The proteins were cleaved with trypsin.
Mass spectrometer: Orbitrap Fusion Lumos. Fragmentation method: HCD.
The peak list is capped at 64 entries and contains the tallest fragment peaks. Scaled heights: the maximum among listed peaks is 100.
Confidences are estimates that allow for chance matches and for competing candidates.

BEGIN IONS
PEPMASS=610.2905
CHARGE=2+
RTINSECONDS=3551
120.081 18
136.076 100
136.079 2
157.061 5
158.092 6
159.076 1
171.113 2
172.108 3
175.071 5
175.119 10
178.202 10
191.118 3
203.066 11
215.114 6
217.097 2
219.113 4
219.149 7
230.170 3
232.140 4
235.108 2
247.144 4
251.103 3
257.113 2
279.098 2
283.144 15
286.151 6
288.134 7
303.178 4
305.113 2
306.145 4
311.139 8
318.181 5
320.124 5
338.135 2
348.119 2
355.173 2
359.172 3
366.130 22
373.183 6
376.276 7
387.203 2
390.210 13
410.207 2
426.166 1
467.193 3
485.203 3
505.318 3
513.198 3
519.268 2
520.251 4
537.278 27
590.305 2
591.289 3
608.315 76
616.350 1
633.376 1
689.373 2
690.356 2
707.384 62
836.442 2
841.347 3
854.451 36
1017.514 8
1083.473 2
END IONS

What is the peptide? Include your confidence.
SDYFVAFSAGR - 99%

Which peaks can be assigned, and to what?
{"175.119": "y1", "232.140": "y2", "303.178": "y3", "390.210": "y4", "537.278": "y5", "608.315": "y6", "707.384": "y7", "854.451": "y8", "1017.514": "y9", "203.066": "b2", "366.130": "b3", "513.198": "b4", "158.092": "y1-NH3", "215.114": "y2-NH3", "286.151": "y3-NH3", "373.183": "y4-NH3", "519.268": "y5-H2O", "520.251": "y5-NH3", "590.305": "y6-H2O", "591.289": "y6-NH3", "689.373": "y7-H2O", "690.356": "y7-NH3", "836.442": "y8-H2O", "348.119": "b3-H2O", "175.071": "a2", "338.135": "a3", "485.203": "a4", "159.076": "int(SA)", "171.113": "int(VA)", "191.118": "int(AF-CO)", "217.097": "int(FS-H2O)", "219.113": "int(AF)", "219.149": "int(FV-CO)", "235.108": "int(FS)", "247.144": "int(FV)", "251.103": "int(DY-CO)", "279.098": "int(DY)", "283.144": "int(YF-CO)", "288.134": "int(AFS-H2O)", "306.145": "int(AFS)", "311.139": "int(YF)", "318.181": "int(FVA)", "410.207": "int(YFV)", "426.166": "int(DYF)", "120.081": "imm. F", "136.076": "imm. Y"}

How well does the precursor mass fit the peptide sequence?
Referenced to the computed m/z of 610.2907, the error is -0.4 ppm.

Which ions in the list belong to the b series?
b2, b3 and b4.

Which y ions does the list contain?
y1, y2, y3, y4, y5, y6, y7, y8 and y9.

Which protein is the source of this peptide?
Cytochrome P450 2C70 (Cyp2c70, Q91W64), residues 421 to 431.